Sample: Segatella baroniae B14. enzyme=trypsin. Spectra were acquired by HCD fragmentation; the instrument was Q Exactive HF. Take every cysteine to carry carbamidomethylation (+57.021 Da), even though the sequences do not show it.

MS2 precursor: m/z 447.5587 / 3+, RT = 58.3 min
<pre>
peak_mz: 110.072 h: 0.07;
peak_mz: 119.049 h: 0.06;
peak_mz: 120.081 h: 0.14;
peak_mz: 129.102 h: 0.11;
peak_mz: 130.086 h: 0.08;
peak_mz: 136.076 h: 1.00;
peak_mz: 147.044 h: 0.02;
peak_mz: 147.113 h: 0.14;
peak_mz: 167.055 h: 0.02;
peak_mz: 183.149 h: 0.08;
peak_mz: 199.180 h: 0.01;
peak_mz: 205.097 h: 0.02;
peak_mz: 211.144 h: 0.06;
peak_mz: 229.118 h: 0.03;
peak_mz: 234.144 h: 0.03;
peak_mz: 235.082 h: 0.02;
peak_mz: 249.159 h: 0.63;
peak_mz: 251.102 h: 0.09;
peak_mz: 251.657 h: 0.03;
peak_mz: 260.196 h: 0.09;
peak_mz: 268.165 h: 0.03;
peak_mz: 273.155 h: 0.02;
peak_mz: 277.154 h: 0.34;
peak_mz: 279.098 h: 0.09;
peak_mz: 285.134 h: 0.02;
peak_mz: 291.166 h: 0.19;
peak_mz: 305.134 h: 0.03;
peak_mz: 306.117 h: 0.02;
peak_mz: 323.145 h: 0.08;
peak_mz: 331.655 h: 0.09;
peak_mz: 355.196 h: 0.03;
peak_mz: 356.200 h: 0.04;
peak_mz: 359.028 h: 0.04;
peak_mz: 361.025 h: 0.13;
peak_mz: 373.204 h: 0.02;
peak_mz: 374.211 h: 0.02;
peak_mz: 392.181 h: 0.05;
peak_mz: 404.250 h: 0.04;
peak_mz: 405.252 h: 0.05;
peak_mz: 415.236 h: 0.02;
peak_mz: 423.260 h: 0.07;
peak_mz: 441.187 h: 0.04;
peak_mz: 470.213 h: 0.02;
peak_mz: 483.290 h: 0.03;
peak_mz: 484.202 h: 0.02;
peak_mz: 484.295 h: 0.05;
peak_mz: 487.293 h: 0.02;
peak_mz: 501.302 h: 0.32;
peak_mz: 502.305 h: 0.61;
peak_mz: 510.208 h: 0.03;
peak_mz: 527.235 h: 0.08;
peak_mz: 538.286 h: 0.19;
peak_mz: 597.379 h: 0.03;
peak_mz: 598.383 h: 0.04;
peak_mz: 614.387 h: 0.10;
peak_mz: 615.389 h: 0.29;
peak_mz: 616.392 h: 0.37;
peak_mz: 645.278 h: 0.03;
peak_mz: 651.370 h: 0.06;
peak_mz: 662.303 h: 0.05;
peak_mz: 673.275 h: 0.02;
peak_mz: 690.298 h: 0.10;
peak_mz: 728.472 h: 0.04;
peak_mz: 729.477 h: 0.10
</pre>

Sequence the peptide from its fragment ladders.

The precursor ion at m/z 447.5587 carries charge 3+, so its neutral mass is 1339.654 Da.

Take water plus a proton (19.018) as the start and read the y series from the C-terminus:
y1 147.113: +128.095 = K
y2 260.196: +113.083 = L/I
y3 423.260: +163.064 = Y
y4 538.286: +115.026 = D
y5 651.370: +113.084 = L/I
Last y -> MH+ (whole peptide): 689.29 = a gap (residues unknown)

The b ions, taken from the N-terminus, build up from a proton (1.007):
b? 323.145: +322.138 = a gap (residues unknown)
b? 470.213: +147.068 = F
b? 527.235: +57.022 = G
b? 690.298: +163.063 = Y

So far the sequence reads (322.138 Da)FGYLDYLK, with masses in place of the unread parts. Mass does not tell L from I, so L stands for either.

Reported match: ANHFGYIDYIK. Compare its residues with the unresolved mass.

322.138 Da is ANH, whose residues add up to 322.139.
Calculated mass 1339.656 Da; observed 1339.654 Da.

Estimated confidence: 0.99
Peak identities: 110.07 imm. H | 120.08 imm. F | 129.10 y1-H2O | 130.09 y1-NH3 | 136.08 imm. Y | 147.11 y1 | 260.20 y2 | 305.13 b3-H2O | 306.12 b3-NH3 | 323.15 b3 | 392.18 int(YID) | 423.26 y3 | 470.21 b4 | 510.21 b5-NH3 | 527.24 b5 | 538.29 y4 | 651.37 y5 | 662.30 a6 | 673.28 b6-NH3 | 690.30 b6